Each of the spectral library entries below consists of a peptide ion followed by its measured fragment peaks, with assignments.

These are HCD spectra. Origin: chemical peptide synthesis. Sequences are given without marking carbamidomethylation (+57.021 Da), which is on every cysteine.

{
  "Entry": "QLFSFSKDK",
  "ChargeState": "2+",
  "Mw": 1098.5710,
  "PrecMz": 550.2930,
  "mz_values": [147.113, 214.156, 242.150, 389.218, 429.723, 477.269, 532.284, 541.290, 541.783, 711.368, 858.438],
  "intensity_values": [11, 38, 42, 10, 11, 10, 28, 589, 999, 21, 52],
  "assignment": ["y1", "a2", "b2", "b3", "y7^2+", "y4", "", "p-H2O^2+", "p-NH3^2+", "y6", "y7"]
}
Match probability: 99%

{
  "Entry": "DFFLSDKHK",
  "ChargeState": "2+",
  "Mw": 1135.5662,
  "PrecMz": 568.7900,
  "mz_values": [120.081, 129.102, 130.086, 147.113, 233.165, 235.108, 261.159, 263.103, 266.161, 267.149, 284.172, 295.144, 331.162, 364.206, 365.149, 392.160, 394.256, 410.171, 412.266, 428.737, 437.743, 444.244, 450.209, 463.220, 481.741, 495.261, 495.737, 502.272, 504.743, 511.277, 523.255, 527.294, 550.782, 551.276, 559.785, 560.779, 563.294, 581.305, 591.315, 596.315, 610.288, 614.326, 707.307, 709.400, 710.359, 725.315, 727.410, 746.381, 853.410, 856.468, 874.478, 972.458, 990.463, 1008.479],
  "intensity_values": [135, 69, 31, 103, 31, 407, 18, 400, 59, 11, 159, 11, 13, 16, 44, 10, 20, 345, 116, 108, 421, 11, 12, 22, 15, 11, 27, 55, 62, 218, 72, 55, 37, 33, 999, 38, 15, 12, 19, 71, 28, 389, 16, 52, 12, 41, 371, 12, 20, 37, 320, 124, 25, 110],
  "assignment": ["Imm-F", "y1-H2O", "y1-NH3", "y1", "internal FL-CO", "a2", "internal FL", "b2", "y2-H2O", "y2-NH3", "y2", "internal FF", "internal SDK", "y6^2+", "", "b3-H2O", "y3-H2O", "b3", "y3", "y7-H2O^2+", "y7^2+", "internal LSDK", "", "internal FLSD", "", "a4", "b8^2+", "y8-H2O^2+", "", "y8^2+", "b4", "y4", "", "", "p-H2O^2+", "", "", "", "", "y5-H2O", "b5", "y5", "b6-H2O", "y6-H2O", "", "b6", "y6", "", "b7", "y7-H2O", "y7", "b8-H2O", "b8", ""]
}
Match probability: 99%

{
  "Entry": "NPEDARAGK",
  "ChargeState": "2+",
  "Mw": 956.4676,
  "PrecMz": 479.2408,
  "mz_values": [120.081, 129.102, 147.113, 175.118, 184.108, 189.126, 195.076, 204.134, 205.122, 212.103, 217.134, 227.103, 243.117, 252.171, 253.089, 270.181, 275.171, 323.135, 324.118, 341.145, 342.129, 345.224, 364.688, 373.693, 385.207, 401.726, 404.208, 406.682, 413.214, 415.193, 422.219, 431.273, 439.759, 441.209, 443.279, 447.779, 448.220, 448.271, 451.260, 451.764, 453.209, 456.173, 456.730, 457.276, 458.308, 461.722, 462.217, 470.236, 470.728, 502.309, 529.346, 564.767, 617.336, 644.372, 674.408, 697.326, 705.371, 728.370, 746.380, 754.349, 757.457, 811.376, 829.378, 843.435],
  "intensity_values": [13, 71, 25, 12, 43, 16, 33, 15, 23, 74, 19, 19, 15, 47, 39, 21, 20, 13, 22, 48, 15, 29, 67, 98, 23, 12, 16, 12, 37, 31, 964, 14, 14, 141, 16, 33, 40, 201, 14, 19, 45, 36, 103, 311, 35, 169, 199, 252, 999, 84, 55, 27, 185, 97, 14, 15, 49, 32, 128, 12, 20, 16, 21, 46],
  "assignment": ["", "y1-H2O", "y1", "", "a2", "", "b2-NH3", "y2", "", "b2", "", "internal PE", "", "", "", "", "y3", "b3-H2O", "b3-NH3", "b3", "internal PED", "", "y7-H2O^2+", "y7^2+", "", "", "", "", "y8-H2O^2+", "", "y8^2+", "y4", "", "", "", "", "", "", "", "", "", "b4", "", "", "", "", "", "p-H2O^2+", "p-NH3^2+", "y5", "", "", "y6", "", "", "", "", "y7-H2O", "y7", "b7", "", "b8", "", "y8"]
}
Match probability: 99%